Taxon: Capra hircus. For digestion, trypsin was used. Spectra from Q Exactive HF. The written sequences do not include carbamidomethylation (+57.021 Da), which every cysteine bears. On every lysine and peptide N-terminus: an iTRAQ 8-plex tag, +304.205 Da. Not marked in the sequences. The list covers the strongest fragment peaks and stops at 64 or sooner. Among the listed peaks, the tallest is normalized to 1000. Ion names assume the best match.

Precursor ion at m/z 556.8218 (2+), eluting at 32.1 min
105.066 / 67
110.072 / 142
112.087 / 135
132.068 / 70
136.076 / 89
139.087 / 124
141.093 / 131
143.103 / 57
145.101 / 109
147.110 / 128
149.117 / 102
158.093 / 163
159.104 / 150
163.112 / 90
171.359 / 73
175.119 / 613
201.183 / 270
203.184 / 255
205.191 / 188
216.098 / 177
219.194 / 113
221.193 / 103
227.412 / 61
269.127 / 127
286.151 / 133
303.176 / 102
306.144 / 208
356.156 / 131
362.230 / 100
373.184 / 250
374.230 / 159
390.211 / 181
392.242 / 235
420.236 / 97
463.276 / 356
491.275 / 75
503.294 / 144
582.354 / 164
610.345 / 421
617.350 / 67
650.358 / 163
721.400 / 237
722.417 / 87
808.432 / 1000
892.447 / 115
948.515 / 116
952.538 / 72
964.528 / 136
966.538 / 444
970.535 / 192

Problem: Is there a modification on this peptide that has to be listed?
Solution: No.

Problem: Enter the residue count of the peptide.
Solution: The peptide has 7 residues.

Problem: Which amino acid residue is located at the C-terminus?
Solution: Arginine (R).

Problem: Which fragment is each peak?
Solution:
* 175.119 = y1+ +R
* 303.176 = y2+ +Q
* 390.211 = y3+ +S
* 503.294 = y4+ +L
* 650.358 = y5+ +F
* 721.400 = y6+ +A
* 392.242 = b1+ +S
* 463.276 = b2+ +A
* 610.345 = b3+ +F
* 158.093 = y1-NH3+
* 286.151 = y2-NH3+
* 373.184 = y3-NH3+
* 582.354 = a3+
* 112.087 = imm(R-NH3)

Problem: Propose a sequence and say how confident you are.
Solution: SAFLSQR, 0.99

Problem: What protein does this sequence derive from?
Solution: Nuclear pore complex protein Nup214 (A0A8C2NSA9), residues 922 to 928; the same sequence is also encoded elsewhere (other genes: 6).